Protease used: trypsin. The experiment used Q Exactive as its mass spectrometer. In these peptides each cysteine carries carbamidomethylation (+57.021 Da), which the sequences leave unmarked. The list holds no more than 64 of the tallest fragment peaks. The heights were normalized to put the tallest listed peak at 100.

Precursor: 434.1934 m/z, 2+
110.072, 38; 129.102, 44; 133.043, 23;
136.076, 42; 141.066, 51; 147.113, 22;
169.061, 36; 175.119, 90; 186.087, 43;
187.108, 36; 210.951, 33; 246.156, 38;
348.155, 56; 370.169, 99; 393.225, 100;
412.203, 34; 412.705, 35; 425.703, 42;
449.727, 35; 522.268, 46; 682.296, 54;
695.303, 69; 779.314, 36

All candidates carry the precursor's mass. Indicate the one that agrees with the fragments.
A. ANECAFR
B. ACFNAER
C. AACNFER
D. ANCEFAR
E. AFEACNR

D, which is ANCEFAR. Matches (b and y ions) = 4 for A, 1 for B, 1 for C, 6 for D and 2 for E.

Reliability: 0.99
Peak annotations:
393.225  y3
175.119  y1
348.155  internal EFA
682.296  y5
522.268  y4
186.087  b2
246.156  y2
779.314  y6-NH3
169.061  b2-NH3
133.043  immonium C(cam)